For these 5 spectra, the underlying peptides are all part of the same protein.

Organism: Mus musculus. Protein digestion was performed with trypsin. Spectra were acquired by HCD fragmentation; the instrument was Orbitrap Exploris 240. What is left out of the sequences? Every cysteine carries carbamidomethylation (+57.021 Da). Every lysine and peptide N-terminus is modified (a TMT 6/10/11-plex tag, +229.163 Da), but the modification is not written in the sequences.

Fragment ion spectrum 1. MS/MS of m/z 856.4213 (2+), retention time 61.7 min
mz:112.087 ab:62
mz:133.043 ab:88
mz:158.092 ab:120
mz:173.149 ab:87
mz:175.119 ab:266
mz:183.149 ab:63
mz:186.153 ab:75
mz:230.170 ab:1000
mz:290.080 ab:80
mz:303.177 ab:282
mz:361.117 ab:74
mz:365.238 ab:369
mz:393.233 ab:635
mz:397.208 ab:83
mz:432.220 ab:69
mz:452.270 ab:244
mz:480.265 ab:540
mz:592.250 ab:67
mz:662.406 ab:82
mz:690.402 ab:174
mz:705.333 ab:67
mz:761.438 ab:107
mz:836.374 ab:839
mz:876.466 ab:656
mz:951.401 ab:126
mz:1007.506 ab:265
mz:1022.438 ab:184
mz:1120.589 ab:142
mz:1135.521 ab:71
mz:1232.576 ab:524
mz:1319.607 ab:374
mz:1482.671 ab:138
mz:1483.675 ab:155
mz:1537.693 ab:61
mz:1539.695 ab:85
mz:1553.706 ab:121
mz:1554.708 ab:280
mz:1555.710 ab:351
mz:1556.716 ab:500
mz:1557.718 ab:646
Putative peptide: YSPIADMLCEAGR (confidence 99%)
Peak labels: 112.09: immonium R-NH3, 133.04: immonium C(cam), 158.09: y1-NH3, 175.12: y1, 230.17: whole tag, 290.08: CE internal, 303.18: y3, 361.12: CEA internal, 365.24: a1, 393.23: b1, 397.21: PIAD internal, 432.22: y4, 452.27: a2, 480.27: b2, 592.25: y5, 662.41: a4, 690.40: b4, 705.33: y6, 761.44: b5, 836.37: y7, 876.47: b6, 951.40: y8, 1007.51: b7, 1022.44: y9, 1120.59: b8, 1135.52: y10, 1232.58: y11, 1319.61: y12

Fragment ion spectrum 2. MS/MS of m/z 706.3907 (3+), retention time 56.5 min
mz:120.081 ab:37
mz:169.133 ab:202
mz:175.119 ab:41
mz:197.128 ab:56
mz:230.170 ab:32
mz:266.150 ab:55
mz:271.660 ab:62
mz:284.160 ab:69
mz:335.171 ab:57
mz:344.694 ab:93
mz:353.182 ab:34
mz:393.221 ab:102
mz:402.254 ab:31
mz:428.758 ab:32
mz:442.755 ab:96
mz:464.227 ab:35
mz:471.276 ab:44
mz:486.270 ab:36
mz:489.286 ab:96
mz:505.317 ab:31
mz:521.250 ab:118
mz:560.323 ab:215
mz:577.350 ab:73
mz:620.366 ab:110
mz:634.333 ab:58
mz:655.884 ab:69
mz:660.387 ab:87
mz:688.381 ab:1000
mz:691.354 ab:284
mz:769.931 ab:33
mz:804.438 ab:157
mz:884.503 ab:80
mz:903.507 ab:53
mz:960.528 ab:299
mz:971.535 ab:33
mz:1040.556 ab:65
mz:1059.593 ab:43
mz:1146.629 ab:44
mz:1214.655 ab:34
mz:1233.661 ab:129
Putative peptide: TASAQPVSSVGVLGLGTMGR (confidence 99%)
Peak labels: 169.13: PV-CO internal, 175.12: y1, 197.13: PV internal, 230.17: whole tag, 266.15: PVS-H2O internal, 284.16: PVS internal, 402.25: b2, 464.23: y4, 471.28: b3-H2O, 489.29: b3, 521.25: y5, 560.32: b4, 634.33: y6, 660.39: a5, 688.38: b5, 691.35: y7, 804.44: y8, 884.50: b7, 903.51: y9, 960.53: y10, 971.54: b8, 1040.56: b9-H2O, 1059.59: y11, 1146.63: y12, 1214.66: b11, 1233.66: y13

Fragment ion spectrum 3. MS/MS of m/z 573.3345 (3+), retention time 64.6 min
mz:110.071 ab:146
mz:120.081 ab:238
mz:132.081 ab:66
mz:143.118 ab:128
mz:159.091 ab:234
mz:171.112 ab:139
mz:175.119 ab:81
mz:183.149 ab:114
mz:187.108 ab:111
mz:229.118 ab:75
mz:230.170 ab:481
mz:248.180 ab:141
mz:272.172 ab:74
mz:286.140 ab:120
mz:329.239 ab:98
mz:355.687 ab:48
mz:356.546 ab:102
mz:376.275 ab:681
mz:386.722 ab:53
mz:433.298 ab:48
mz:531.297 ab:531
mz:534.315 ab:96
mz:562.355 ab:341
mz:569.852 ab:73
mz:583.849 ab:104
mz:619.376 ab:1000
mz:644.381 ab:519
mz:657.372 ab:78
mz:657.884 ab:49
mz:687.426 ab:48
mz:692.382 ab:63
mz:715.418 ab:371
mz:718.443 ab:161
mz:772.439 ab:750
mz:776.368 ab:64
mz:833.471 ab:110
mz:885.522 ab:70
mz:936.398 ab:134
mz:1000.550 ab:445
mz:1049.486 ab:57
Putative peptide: VSDLAGLDVGWK (confidence 99%)
Peak labels: 143.12: GL-CO internal, 159.09: immonium W, 171.11: GL internal, 229.12: DL internal, 230.17: whole tag, 286.14: GLD internal, 329.24: b1, 376.28: y1, 531.30: b3, 562.36: y2, 619.38: y3, 644.38: b4, 687.43: a5, 715.42: b5, 718.44: y4, 772.44: b6, 833.47: y5, 885.52: b7, 1000.55: b8

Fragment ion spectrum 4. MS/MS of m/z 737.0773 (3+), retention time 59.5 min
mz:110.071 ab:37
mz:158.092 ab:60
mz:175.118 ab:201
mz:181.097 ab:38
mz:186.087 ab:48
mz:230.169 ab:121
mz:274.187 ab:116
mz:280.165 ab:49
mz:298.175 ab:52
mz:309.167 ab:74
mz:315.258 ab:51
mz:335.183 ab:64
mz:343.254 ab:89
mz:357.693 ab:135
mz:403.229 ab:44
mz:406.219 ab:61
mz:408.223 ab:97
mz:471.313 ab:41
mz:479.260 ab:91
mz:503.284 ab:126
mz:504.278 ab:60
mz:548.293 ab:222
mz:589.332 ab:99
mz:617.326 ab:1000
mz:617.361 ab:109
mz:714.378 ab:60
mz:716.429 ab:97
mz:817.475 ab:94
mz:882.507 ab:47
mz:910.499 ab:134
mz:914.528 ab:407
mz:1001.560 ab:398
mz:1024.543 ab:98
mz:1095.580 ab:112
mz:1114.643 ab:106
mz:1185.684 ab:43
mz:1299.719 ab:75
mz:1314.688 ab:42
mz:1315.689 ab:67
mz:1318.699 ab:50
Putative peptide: LCNPPVNAISPTVITEVR (confidence 99%)
Peak labels: 158.09: y1-NH3, 175.12: y1, 186.09: NA internal, 230.17: whole tag, 274.19: y2, 280.17: ISP-H2O internal, 298.18: ISP internal, 315.26: a1, 343.25: b1, 403.23: y3, 408.22: NPPV internal, 479.26: PPVNA internal, 503.28: b2, 504.28: y4, 589.33: a3, 617.33: b3, 617.36: y5, 714.38: b4, 716.43: y6, 817.48: y7, 882.51: a6, 910.50: b6, 914.53: y8, 1001.56: y9, 1024.54: b7, 1095.58: b8, 1114.64: y10, 1185.68: y11, 1299.72: y12

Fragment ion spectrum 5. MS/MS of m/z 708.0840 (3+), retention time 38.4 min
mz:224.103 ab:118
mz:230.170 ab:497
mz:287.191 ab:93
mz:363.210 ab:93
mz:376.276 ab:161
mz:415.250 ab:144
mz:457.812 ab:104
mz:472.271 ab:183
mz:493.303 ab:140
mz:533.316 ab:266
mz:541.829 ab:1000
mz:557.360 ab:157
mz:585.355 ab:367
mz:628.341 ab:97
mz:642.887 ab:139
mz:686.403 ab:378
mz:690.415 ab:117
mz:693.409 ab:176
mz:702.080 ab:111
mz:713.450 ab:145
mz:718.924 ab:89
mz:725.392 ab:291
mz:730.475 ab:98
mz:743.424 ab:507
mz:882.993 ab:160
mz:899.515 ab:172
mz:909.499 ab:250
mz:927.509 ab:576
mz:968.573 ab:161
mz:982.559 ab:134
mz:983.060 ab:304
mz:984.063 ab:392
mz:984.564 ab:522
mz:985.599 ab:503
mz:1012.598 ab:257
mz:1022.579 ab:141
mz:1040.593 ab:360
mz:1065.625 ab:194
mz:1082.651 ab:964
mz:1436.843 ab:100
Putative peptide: GQGLTGPSLPPGTPTRK (confidence 99%)
Peak labels: 230.17: whole tag, 287.19: b1, 376.28: y1, 415.25: b2, 472.27: b3, 493.30: y7²⁺, 533.32: y8-NH3²⁺, 541.83: y8²⁺, 557.36: a4, 585.36: b4, 686.40: b5, 690.42: y11²⁺, 702.08: prec-H2O³⁺, 713.45: y4-NH3, 718.92: y12²⁺, 730.48: y4, 743.42: b6, 899.52: a8, 909.50: b8-H2O, 927.51: b8, 968.57: y7-NH3, 985.60: y7, 1012.60: a9, 1022.58: b9-H2O, 1040.59: b9, 1065.63: y8-NH3, 1082.65: y8, 1436.84: y12

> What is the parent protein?
Peroxisomal bifunctional enzyme (Ehhadh, Q9DBM2).

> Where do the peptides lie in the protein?
LCNPPVNAISPTVITEVR (16-33), TASAQPVSSVGVLGLGTMGR (289-308), VSDLAGLDVGWK (516-527), GQGLTGPSLPPGTPTRK (531-547), YSPIADMLCEAGR (553-565).

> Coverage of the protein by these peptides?
80 of 718 residues covered (11%).